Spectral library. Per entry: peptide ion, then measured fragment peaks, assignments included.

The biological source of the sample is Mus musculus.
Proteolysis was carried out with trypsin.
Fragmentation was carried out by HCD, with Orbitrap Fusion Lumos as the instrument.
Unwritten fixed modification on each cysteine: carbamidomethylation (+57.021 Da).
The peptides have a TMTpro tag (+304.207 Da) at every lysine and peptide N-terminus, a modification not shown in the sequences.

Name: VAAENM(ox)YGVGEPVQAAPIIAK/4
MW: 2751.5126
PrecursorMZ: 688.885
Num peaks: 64
101.071 7 imm. Q
136.076 25 imm. Y
169.134 22 int. PV-CO
178.258 7
183.149 40 int. PI-CO
187.071 7 int. GE
197.129 11 int. PV
200.103 8 int. QA
211.144 33 int. PI
214.155 8
227.103 7 int. EP
230.170 6
244.093 4 int. EN
271.140 7 int. QAA
284.125 8 int. GEP
305.215 8 intact tag
324.229 7 int. PII
325.187 41 int. PVQ
338.204 6
376.289 4 a1
388.288 4
395.225 20
395.265 4 int. APII
396.224 22 int. PVQA
404.283 20 b1
423.293 18 y5++
431.214 13
436.744 10
451.320 65 y1
459.737 18
467.261 13 int. PVQAA
468.743 83
475.320 22 b2
495.765 13
504.277 5
522.357 91 y2
527.765 9
541.763 5
546.358 32 b3
546.785 7
550.275 7
570.272 9
578.786 22
582.282 4
618.416 4 y3-NH3
628.320 6
635.442 73 y3
653.326 5
675.401 35 b4
712.841 5
748.527 11 y4
789.443 41 b5
844.572 4
845.579 100 y5
872.480 6 b6-CH4SO
916.613 12 y6
918.470 5 b6-H2O
936.480 32 b6
946.590 7
987.654 6 y7
1099.546 7 b7
1156.563 12 b8
1255.629 10 b9
1441.696 11 b11
Conf.: 99%

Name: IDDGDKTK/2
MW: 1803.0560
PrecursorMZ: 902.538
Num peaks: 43
104.107 6
110.908 5
121.057 5
158.964 9
177.312 6
178.053 7
178.254 30
178.264 100
184.073 9
188.160 6
210.025 14
230.170 35
232.176 9
251.796 6
305.214 21 intact tag
323.225 7
323.950 7
358.197 8
388.288 8
390.303 15 a1
398.070 8
409.215 14
418.298 11 b1
451.319 19 y1
533.326 12 b2
552.368 18 y2
578.865 15 y5++
648.354 24 b3
820.401 22 b5
893.523 12 parent-H2O++
984.672 26 y3
1001.601 8
1156.724 20 y5
1224.705 9
1271.745 8 y6
1353.766 10 b7
1386.785 8 y7
1483.807 8
1557.525 9
1574.900 13
1643.930 26
1646.934 34
1649.940 36
Conf.: 99%